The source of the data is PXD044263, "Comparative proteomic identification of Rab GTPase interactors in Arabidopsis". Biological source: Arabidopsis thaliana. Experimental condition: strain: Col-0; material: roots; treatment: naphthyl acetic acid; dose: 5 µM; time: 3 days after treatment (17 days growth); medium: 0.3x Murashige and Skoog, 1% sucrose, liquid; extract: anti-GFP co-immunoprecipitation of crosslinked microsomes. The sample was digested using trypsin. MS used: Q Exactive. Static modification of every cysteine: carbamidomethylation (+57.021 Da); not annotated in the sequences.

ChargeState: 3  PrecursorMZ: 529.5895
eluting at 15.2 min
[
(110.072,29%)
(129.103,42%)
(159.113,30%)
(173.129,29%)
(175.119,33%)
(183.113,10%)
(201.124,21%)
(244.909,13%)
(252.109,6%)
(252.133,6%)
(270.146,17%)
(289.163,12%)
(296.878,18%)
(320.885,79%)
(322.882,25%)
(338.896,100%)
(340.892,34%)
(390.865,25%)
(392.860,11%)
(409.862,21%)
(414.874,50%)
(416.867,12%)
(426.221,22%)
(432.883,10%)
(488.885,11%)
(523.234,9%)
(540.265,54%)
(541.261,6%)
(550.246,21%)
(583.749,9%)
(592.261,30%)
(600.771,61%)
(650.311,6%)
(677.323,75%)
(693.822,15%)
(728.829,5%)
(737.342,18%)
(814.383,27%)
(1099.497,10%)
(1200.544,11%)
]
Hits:
1) LSSVTGNNHHNHNR | firm, 99%
Modifications: none | Monoisotopic mass: 1585.7458 Da | Precursor error: +0.5 ppm | Intensity explained: 51% | Cleavages seen: 11 of 13 | Measured neutral mass: 1585.747 Da | Order not fixed by the main ion series: G6-N8
Fragment assignments: imm. H = 110.07; a(2) = 173.13; y(1) = 175.12; b(2)-H2O = 183.11; b(2) = 201.12; int. NH = 252.11; b(3)-H2O = 270.15; y(2) = 289.16; y(3) = 426.22; y(4)-NH3 = 523.23; y(4) = 540.27; y(9)++ = 550.25; y(10)-NH3++ = 592.26; y(10)++ = 600.77; y(11)++ = 650.31; y(5) = 677.32; y(12)++ = 693.82; y(13)-NH3++ = 728.83; y(13)++ = 737.34; y(6) = 814.38; y(9) = 1099.50; y(10) = 1200.54